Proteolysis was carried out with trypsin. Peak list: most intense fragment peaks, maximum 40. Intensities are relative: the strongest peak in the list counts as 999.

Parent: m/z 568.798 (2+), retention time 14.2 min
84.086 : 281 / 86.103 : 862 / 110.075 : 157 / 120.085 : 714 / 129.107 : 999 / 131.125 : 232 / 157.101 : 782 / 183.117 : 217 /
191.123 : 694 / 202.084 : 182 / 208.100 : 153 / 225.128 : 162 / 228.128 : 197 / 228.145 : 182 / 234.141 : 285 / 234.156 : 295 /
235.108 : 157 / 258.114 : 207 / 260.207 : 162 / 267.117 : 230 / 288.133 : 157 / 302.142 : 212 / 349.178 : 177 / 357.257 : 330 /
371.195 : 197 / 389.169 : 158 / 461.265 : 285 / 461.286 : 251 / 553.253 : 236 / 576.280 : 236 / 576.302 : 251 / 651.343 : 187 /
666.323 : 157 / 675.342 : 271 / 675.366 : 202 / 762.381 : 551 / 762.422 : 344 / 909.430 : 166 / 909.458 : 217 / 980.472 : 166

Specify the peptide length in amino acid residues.
11 amino acid residues.

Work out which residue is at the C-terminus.
The residue is lysine (K).

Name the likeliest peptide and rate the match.
GVAFSVDSNLK
Est. probability: 99%
Next best: none close

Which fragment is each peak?
461.27 → y4
576.30 → y5
675.37 → y6
762.38 → y7
909.46 → y8
980.47 → y9
157.10 → b2
228.13 → b3
129.11 → a2

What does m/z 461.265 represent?
At m/z 461.265: y4, corresponding to the last 4 residues (SNLK), charge 1+.